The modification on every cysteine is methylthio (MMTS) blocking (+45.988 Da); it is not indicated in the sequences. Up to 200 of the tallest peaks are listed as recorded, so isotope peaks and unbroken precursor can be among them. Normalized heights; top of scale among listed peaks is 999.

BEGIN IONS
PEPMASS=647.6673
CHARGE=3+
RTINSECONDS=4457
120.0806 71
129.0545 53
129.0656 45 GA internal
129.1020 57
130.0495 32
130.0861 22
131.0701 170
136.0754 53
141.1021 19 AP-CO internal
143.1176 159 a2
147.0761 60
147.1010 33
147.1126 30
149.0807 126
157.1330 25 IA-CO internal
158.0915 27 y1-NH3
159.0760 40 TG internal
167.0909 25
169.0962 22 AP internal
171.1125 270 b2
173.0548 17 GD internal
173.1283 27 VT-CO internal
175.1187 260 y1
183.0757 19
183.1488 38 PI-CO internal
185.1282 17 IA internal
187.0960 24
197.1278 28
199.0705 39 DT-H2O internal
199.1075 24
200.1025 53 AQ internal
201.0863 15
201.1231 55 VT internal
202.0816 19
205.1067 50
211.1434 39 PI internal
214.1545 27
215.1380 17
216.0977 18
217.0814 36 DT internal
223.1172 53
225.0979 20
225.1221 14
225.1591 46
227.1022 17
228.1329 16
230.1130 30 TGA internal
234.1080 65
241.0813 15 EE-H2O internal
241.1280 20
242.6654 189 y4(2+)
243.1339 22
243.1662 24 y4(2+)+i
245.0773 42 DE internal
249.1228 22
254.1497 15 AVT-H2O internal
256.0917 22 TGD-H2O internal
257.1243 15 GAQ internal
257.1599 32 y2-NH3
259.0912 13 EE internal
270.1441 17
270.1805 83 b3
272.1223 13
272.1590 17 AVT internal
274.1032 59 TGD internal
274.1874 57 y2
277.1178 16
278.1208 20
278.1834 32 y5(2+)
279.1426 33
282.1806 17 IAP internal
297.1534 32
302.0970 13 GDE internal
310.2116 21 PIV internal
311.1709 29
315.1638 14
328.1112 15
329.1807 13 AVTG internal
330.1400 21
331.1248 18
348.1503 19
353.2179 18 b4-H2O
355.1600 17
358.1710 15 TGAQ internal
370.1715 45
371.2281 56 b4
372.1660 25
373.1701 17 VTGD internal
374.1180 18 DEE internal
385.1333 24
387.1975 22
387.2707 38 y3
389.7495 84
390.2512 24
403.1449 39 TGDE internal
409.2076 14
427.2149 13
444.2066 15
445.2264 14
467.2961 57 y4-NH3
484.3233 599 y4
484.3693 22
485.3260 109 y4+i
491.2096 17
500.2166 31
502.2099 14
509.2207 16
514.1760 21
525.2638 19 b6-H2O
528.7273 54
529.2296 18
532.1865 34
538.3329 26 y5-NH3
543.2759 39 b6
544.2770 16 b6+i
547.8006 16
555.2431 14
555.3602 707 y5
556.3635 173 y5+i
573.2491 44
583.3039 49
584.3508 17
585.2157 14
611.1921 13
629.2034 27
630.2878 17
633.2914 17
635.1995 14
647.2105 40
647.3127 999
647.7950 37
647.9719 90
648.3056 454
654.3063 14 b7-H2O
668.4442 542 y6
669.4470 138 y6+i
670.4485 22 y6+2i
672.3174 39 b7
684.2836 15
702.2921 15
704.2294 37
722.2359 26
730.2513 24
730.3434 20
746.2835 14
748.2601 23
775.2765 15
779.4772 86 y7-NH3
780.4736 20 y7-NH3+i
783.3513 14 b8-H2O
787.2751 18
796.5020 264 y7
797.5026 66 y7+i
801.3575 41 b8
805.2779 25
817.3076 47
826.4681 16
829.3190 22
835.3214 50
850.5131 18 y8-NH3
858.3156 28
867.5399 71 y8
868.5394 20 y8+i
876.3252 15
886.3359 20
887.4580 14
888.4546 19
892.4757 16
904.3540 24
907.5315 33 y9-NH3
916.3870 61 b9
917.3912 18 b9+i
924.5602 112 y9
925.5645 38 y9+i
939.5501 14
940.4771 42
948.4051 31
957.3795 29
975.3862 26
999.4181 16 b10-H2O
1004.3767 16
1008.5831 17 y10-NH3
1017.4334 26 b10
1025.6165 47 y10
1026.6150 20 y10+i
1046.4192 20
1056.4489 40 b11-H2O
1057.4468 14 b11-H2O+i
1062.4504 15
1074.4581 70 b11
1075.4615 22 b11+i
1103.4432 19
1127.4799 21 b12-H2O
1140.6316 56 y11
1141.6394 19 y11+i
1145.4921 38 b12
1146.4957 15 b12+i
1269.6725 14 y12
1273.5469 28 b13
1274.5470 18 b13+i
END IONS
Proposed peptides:
- VAVTGDEEDTGAQIAPIVR | 0.99
Mods: none; Formula: C82H137N23O31; Calculated mass: 1939.9851 Da; Matched intensity: 56%; Bond coverage: 16 of 18; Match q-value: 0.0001; Precursor neutral mass: 1939.980 Da

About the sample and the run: Organism(s): Marchantia polymorpha. Digestion protease: trypsin. Spectra were acquired by HCD fragmentation; the instrument was Orbitrap Exploris 480.